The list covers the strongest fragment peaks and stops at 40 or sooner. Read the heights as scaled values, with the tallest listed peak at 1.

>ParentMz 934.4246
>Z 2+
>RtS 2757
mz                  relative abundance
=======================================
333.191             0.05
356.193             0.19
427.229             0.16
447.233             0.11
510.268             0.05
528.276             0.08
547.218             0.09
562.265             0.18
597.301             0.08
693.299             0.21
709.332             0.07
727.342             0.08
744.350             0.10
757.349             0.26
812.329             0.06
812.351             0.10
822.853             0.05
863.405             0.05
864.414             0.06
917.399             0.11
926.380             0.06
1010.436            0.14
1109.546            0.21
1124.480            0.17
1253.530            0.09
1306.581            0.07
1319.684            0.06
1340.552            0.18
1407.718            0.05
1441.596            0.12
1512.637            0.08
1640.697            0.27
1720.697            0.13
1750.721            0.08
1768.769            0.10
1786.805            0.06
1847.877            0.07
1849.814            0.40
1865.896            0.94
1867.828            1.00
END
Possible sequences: {"VQQATSENM[Oxidation]GLMDNWK": "99%"}
PTMs: oxidation on M9
Calculated mass: 1866.8240 Da
Precursor mass error: +5.7 ppm
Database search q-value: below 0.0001
Protein match: CAP-Gly domain-containing linker protein 2 (CLIP2, Q9UDT6)
Position in protein: 599-614
Organism: Homo sapiens
Fragment ions: 333.19 y2; 447.23 y3; 562.27 y4; 693.30 y5; 863.41 y7; 1010.44 y8; 1124.48 y9; 1253.53 y10; 1340.55 y11; 1441.60 y12; 1512.64 y13; 1640.70 y14; 1768.77 y15; 356.19 b3; 427.23 b4; 528.28 b5; 744.35 b7; 1306.58 b12; 812.35 y14-NH3 2+; 1750.72 y15-H2O; 510.27 b5-H2O; 597.30 b6-H2O; 1867.83 prec

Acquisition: organism=Homo sapiens. Experimental condition: material: cerebral cortex; clinical group: chronic traumatic encephalopathy; extract: sarkosyl-insoluble fraction. Protease used: trypsin. Acquisition was done on timsTOF Pro.